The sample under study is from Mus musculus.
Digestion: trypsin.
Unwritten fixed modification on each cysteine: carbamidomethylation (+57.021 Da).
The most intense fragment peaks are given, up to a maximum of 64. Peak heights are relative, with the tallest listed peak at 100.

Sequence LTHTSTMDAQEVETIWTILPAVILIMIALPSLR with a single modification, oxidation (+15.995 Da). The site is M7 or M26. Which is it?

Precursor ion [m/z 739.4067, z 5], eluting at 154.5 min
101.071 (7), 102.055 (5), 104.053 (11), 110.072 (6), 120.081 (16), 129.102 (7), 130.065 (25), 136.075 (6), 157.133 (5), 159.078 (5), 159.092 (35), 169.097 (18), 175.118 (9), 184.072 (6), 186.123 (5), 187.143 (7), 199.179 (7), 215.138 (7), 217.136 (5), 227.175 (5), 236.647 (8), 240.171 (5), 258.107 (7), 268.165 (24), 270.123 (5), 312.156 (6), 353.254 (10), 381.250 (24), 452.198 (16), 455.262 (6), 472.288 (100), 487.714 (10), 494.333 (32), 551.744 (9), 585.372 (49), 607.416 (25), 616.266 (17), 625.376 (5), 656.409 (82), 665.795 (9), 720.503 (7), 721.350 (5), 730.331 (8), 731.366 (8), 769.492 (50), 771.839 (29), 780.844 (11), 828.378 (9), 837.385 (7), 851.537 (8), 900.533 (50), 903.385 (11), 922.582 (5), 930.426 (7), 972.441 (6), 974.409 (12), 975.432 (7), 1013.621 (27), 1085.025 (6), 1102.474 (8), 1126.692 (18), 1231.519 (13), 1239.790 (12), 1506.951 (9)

The ions y8 at 900.533, y9 at 1013.621 and y10 at 1126.692 fit M7 and not M26. The site is M7, that is, LTHTSTM(ox)DAQEVETIWTILPAVILIMIALPSLR.

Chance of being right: 99%
Peaks accounted for:
472.288,y4
656.409,y6
769.492,y7
900.533,y8
585.372,y5
159.092,imm(W)
494.333,int. PAVIL
771.839,b14-H2O++
1013.621,y9
607.416,int. PAVILI
268.165,int. PAV
381.250,int. LPAV
169.097,int. PA
1126.692,y10
616.266,b11++
452.198,b8++
1231.519,b11
1239.790,y11
104.053,imm(M)
903.385,b8
780.844,b14++
487.714,b9++
828.378,b15-H2O++
551.744,b10++
175.118,y1
665.795,b12++
1506.951,y14
1102.474,b10
236.647,y4++
258.107,int. QE
837.385,b15++
215.138,b2
199.179,int. IL-CO
930.426,b16++
101.071,imm(Q)
187.143,a2
455.262,y4-NH3
110.072,imm(H)
312.156,b6-H2O++
972.441,b17-NH3++
1085.025,b19-H2O++
227.175,int. IL
102.055,imm(E)